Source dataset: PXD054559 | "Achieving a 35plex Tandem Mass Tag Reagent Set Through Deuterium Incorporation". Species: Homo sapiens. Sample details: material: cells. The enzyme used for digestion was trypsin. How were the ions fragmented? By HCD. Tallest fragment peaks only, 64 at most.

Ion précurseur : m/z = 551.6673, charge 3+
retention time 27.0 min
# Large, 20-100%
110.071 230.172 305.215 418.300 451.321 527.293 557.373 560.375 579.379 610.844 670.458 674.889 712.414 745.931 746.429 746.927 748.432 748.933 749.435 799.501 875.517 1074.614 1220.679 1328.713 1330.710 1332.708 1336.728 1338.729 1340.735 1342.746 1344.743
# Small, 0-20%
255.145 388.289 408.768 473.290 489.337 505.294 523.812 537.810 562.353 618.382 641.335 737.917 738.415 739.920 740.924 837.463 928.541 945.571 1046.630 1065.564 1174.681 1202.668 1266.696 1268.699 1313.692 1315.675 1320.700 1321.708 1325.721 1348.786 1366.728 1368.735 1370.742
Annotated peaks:
305.22  intact tag
408.77  b4(2+)
418.30  b1
451.32  y1
473.29  b5(2+)
537.81  b6(2+)
557.37  b2-NH3
562.35  y2-NH3
579.38  y2
670.46  b3-NH3
799.50  b4-NH3
837.46  y4
928.54  b5-NH3
945.57  b5
1074.61  b6
1174.68  a7
1202.67  b7
Candidate: [TMTpro]-LRLEEEQK[TMTpro]
How sure: almost certain
Other contenders: none close
Modified residues: a TMTpro tag on the N-terminus and a TMTpro tag on K8; Molecular formula: C60[13C]14H127N15[15N]4O22; Theoretical neutral mass: 1651.9754 Da; Precursor error: +2.8 ppm; Intensity explained: 19%; Backbone bonds with an ion: 5 of 7; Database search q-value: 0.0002; Protein match: DDRGK domain-containing protein 1 (DDRGK1, Q96HY6); Residues: 163-170; Precursor neutral mass: 1651.980 Da; Order not fixed by the main ion series: R2-E4
Likely interfering peptide: [TMTpro]-LAALSDHNPSAPR/3 at m/z 551.64, with b2 489.34, y5 527.29, b3 560.38, y6 641.34, b6 875.52